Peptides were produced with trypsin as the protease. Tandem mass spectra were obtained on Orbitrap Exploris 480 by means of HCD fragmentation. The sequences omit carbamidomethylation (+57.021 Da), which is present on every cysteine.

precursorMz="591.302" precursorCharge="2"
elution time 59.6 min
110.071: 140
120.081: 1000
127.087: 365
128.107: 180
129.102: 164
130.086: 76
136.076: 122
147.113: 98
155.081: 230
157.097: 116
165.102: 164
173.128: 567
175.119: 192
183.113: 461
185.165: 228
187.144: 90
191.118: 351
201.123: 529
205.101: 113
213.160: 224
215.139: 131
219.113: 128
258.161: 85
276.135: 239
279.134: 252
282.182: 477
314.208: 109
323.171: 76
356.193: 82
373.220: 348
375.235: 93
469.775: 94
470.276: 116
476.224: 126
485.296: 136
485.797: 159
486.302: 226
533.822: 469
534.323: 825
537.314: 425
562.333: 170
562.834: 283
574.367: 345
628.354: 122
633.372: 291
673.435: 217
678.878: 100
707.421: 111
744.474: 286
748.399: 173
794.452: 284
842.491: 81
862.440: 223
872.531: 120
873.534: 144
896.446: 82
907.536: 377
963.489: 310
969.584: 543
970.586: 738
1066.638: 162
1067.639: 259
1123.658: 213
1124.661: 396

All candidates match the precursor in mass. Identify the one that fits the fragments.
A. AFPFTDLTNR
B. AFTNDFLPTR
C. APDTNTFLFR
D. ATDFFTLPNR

Option B. Looking at matched b and y ions, we get 3 for A, 8 for B, 1 for C and 1 for D.

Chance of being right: 99%
Fragment assignments: 120.081 [imm. F], 175.119 [y1], 191.118 [a2], 219.113 [b2], 356.193 [y3-17], 373.220 [y3], 486.302 [y4], 633.372 [y5], 748.399 [y6], 862.440 [y7], 963.489 [y8]
Likely co-fragmented peptide: VTVLTMGPPQAVSALRK, charge 3, m/z 590.01; its peaks: 147.113 [y1], 201.123 [b2], 574.367 [y5], 673.435 [y6], 744.474 [y7], 872.531 [y8], 969.584 [y9], 1066.638 [y10], 1123.658 [y11]